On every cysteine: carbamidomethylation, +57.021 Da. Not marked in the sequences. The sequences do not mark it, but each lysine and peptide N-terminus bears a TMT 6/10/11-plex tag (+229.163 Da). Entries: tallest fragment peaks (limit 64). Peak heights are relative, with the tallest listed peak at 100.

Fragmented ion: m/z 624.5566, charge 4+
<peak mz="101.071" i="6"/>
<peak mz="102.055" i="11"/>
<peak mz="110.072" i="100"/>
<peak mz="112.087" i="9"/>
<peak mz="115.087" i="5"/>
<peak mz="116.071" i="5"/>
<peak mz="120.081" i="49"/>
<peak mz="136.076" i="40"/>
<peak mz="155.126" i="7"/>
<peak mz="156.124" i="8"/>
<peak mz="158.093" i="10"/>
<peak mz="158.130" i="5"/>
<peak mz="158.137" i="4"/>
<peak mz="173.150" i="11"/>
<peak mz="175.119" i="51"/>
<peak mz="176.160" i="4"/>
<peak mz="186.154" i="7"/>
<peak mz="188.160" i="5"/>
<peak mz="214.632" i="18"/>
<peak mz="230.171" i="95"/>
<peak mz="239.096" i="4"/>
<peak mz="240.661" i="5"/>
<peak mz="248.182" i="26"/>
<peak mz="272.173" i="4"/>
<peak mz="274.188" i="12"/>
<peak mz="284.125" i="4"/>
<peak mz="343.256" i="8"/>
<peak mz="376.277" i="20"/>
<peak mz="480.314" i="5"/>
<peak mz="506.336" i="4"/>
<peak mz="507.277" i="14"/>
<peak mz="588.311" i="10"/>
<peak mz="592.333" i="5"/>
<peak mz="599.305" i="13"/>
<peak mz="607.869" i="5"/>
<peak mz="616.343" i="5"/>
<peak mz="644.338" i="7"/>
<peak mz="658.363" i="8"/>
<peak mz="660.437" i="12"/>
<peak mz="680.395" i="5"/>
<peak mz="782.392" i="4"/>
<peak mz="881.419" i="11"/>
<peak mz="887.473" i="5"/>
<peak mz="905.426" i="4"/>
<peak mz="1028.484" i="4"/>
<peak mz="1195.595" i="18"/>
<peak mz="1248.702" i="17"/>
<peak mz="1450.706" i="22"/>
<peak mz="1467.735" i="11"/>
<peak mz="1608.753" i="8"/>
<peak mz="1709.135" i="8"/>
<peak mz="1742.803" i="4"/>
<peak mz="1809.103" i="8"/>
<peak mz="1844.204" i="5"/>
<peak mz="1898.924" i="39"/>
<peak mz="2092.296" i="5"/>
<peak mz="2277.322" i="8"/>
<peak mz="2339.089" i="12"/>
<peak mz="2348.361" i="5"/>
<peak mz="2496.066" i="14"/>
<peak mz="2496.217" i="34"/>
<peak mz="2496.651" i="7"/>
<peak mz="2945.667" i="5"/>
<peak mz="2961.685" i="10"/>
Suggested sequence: GYGHSRPPDRDFPADFFER (probable)
PTMs: only the fixed ones | Monoisotopic mass: 2494.1981 Da | From protein: Serine hydrolase BPHL (BPHL, Q86WA6) | Taxon: Homo sapiens | Measured neutral mass: 2494.197 Da
Fragment ions: 102.055 imm E; 110.072 imm H; 112.087 imm R-NH3; 120.081 imm F; 136.076 imm Y; 158.093 y1-NH3; 175.119 y1; 230.171 whole tag; 284.125 int PAD; 507.277 b3; 616.343 a4; 644.338 b4; 881.419 y7; 887.473 b6; 1028.484 y8; 1450.706 b11-NH3; 1467.735 b11; 1608.753 y13

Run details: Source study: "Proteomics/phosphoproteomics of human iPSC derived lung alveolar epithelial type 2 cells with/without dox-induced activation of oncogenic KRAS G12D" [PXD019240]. This one is from Homo sapiens. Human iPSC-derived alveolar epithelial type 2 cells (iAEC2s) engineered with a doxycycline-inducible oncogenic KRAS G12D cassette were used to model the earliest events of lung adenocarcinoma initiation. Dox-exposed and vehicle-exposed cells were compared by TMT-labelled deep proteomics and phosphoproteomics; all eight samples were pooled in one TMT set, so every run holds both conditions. Digestion of the proteins employed trypsin. The peptides were measured on Q Exactive HF-X. Fragment m/z values are singly charged equivalents where a charge could be assigned, and as recorded otherwise.